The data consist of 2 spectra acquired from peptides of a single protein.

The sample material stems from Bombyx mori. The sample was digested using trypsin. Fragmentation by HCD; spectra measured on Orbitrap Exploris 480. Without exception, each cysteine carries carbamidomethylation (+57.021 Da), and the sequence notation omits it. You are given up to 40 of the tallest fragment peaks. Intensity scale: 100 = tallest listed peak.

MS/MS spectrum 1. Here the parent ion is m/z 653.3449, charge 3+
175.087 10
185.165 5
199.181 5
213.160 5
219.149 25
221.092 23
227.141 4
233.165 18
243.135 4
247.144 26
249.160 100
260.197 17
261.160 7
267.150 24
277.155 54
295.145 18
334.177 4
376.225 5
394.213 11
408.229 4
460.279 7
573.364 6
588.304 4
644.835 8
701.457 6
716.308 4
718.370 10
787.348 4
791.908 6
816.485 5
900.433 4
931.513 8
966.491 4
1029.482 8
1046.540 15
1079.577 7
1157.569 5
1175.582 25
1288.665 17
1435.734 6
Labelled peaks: 260.197 (y2), 460.279 (y4), 573.364 (y5), 701.457 (y6), 816.485 (y7), 931.513 (y8), 1046.540 (y9), 1175.582 (y10), 1288.665 (y11), 644.835 (y11++), 1435.734 (y12), 718.370 (y12++), 791.908 (y13++), 277.155 (b2), 376.225 (b3), 1157.569 (y10-H2O), 249.160 (a2), 185.165 (int. LV-CO), 213.160 (int. LV), 219.149 (int. VF-CO), 233.165 (int. FL-CO), 243.135 (int. LE), 247.144 (int. VF), 261.160 (int. FL), 267.150 (int. FF-CO), 295.145 (int. FF), 394.213 (int. VFF), 408.229 (int. FFL)
Leading candidate: YLVFFLEDDDKLAEIK
How sure: very high

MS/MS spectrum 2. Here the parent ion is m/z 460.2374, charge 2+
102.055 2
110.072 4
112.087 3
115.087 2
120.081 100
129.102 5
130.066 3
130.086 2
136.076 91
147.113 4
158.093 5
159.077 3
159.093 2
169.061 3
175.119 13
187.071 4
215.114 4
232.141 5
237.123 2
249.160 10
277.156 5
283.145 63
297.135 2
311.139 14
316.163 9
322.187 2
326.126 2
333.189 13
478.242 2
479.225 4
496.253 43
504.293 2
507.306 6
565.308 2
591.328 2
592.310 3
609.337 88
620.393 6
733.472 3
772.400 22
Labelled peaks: 175.119 (y1), 232.141 (y2), 333.189 (y3), 496.253 (y4), 609.337 (y5), 772.400 (y6), 311.139 (b2), 158.093 (y1-NH3), 215.114 (y2-NH3), 316.163 (y3-NH3), 478.242 (y4-H2O), 479.225 (y4-NH3), 591.328 (y5-H2O), 592.310 (y5-NH3), 283.145 (a2), 159.077 (int. TG), 249.160 (int. YL-CO), 277.156 (int. YL), 112.087 (immonium R-NH3), 120.081 (immonium F), 136.076 (immonium Y)
Leading candidate: FYLYTGR
How sure: very high

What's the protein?
Tryptophan--tRNA ligase, cytoplasmic (A0A8R1WEP8).

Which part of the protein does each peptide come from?
FYLYTGR (89-95), YLVFFLEDDDKLAEIK (334-349).

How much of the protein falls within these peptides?
The sequence coverage is 23 of 400 residues, equal to 6%.